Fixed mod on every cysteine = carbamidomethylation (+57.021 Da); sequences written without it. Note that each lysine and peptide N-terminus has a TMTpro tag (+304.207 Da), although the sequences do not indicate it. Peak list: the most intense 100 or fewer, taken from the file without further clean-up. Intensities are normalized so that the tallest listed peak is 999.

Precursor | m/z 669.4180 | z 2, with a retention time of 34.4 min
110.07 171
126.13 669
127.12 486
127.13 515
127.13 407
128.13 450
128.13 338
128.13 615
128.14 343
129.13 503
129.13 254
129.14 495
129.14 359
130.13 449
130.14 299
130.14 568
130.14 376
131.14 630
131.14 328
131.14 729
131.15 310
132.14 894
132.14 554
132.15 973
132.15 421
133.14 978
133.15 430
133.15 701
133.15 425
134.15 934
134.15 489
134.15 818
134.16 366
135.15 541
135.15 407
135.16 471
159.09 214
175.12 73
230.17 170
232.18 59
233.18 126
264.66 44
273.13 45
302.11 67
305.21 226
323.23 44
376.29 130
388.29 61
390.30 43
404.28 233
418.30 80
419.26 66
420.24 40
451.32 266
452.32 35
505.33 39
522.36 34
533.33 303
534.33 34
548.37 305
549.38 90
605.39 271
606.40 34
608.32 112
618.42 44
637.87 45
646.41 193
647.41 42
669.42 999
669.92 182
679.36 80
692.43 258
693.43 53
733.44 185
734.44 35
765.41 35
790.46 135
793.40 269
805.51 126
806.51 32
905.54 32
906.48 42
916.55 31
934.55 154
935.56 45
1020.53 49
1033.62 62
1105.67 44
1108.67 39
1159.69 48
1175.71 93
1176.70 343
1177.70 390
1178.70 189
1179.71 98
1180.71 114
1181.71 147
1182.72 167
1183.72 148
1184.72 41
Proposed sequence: VELSGPK, secure
Chemical formula: C48[13C]14H106N10[15N]4O17
Monoisotopic mass: 1336.8211 Da
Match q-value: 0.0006
Ion assignments:
- tag reporter, 126.13
- tag reporter, 127.12
- tag reporter, 127.13
- tag reporter, 127.13
- tag reporter, 128.13
- tag reporter, 128.13
- tag reporter, 128.13
- tag reporter, 128.14
- tag reporter, 129.13
- tag reporter, 129.13
- tag reporter, 129.14
- tag reporter, 129.14
- tag reporter, 130.13
- tag reporter, 130.14
- tag reporter, 130.14
- tag reporter, 130.14
- tag reporter, 131.14
- tag reporter, 131.14
- tag reporter, 131.14
- tag reporter, 131.15
- tag reporter, 132.14
- tag reporter, 132.14
- tag reporter, 132.15
- tag reporter, 132.15
- tag reporter, 133.14
- tag reporter, 133.15
- tag reporter, 133.15
- tag reporter, 133.15
- tag reporter, 134.15
- tag reporter, 134.15
- tag reporter, 134.15
- tag reporter, 134.16
- tag reporter, 135.15
- tag reporter, 135.15
- tag reporter, 135.16
- tag ion, 305.21
- a1, 376.29
- b1, 404.28
- y1, 451.32
- y1 13C, 452.32
- a2, 505.33
- b2, 533.33
- b2 13C, 534.33
- y2, 548.37
- y2 13C, 549.38
- y3, 605.39
- y3 13C, 606.40
- a3, 618.42
- b3, 646.41
- b3 13C, 647.41
- precursor²⁺, 669.42
- precursor²⁺ 13C, 669.92
- y4, 692.43
- y4 13C, 693.43
- b4, 733.44
- b4 13C, 734.44
- b5, 790.46
- y5, 805.51
- y5 13C, 806.51
- y6-H2O, 916.55
- y6, 934.55
- y6 13C, 935.56

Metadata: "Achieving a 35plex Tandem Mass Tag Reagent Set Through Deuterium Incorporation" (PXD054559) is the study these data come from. The sample is from Homo sapiens. Recorded for this sample: material: cells. Digestion was done with trypsin. Fragment ions were generated by HCD.